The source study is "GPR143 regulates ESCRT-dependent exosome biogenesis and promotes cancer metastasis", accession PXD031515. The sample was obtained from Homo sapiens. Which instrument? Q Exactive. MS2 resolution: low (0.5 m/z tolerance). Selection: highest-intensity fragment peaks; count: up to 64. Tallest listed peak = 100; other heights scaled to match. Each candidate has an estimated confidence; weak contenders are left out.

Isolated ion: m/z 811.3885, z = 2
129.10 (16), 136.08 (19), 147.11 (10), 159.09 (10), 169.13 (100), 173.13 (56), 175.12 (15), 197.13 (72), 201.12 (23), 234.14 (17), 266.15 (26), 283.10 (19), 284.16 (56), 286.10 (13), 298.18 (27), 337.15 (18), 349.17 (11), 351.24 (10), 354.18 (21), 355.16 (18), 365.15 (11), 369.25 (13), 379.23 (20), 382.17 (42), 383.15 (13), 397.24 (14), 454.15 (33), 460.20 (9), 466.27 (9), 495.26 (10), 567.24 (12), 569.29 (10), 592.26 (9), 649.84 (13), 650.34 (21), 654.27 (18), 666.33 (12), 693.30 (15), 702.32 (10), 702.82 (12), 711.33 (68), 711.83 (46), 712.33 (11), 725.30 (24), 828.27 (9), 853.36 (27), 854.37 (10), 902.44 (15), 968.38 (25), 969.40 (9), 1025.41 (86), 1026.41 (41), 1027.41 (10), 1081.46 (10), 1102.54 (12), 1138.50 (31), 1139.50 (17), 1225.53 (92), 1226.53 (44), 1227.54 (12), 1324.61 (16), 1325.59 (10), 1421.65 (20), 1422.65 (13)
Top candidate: GDT[+79.9663]LTEDRRTLHK - possible, 60%; alternatively GDTLTEDRRT[+79.9663]LHK - unlikely, 30%; alternatively GDTLT[+79.9663]EDRRTLHK - unlikely, 5%
Localization is not certain.
Observed mass: 1620.762 Da
Assigned peaks under the best match: y1 (147.11) | y2 (284.16) | y3 (397.24) | y5 (654.27) | y11²⁺ (725.30) | b2 (173.13) | b3 (354.18) | b8 (968.38) | b10 (1225.53) | y1-H2O (129.10) | y2-H2O (266.15) | y3-H2O (379.23) | b4-H3PO4 (369.25) | b8+i (969.40) | b10+i (1226.53)